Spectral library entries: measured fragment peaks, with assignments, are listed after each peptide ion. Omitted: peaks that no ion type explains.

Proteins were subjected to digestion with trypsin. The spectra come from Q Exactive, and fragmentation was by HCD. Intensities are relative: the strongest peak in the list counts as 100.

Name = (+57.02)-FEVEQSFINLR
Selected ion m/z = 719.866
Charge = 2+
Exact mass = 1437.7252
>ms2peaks
101.071  11% imm Q
120.081  54% imm F
175.118  21% y1
177.102  100% a1
288.202  8% y2
306.144  76% a2
334.138  87% b2
402.245  14% y3
433.206  21% b3
515.329  10% y4
662.397  12% y5
749.429  28% y6
877.485  30% y7
1006.526  52% y8
1105.595  61% y9
1234.638  11% y10
Match probability: 0.85

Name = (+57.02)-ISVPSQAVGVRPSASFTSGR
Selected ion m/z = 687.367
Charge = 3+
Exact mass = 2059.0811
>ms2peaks
143.117  21% a1
175.118  1% y1
187.107  1% internal-SV
230.149  4% a2
240.133  28% b2-H2O
258.144  6% b2
339.201  13% b3-H2O
568.629  5% y17^3
601.652  2% y18^3
611.320  2% y12^2
660.851  1% y13^2
696.369  3% y14^2
760.395  3% y15^2
803.916  4% y16^2
843.434  2% y17-H2O^2
843.932  3% y17-NH3^2
852.441  100% y17^2
901.975  21% y18^2
909.437  1% y9
936.486  1% y19-H2O^2
945.490  19% y19^2
Match probability: 0.85

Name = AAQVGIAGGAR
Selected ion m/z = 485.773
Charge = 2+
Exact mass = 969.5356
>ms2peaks
72.081  33% imm V
84.045  23% imm Q-NH3
86.097  90% imm L/I
101.071  81% imm Q
115.086  57% a2
129.066  10% internal-AG
143.081  63% b2
175.118  35% y1
200.102  21% internal-AQ
242.149  13% internal-GIA
271.139  62% b3
360.197  19% y4
431.234  42% y5
544.318  12% y6
601.339  100% y7
700.407  48% y8
Match probability: 0.99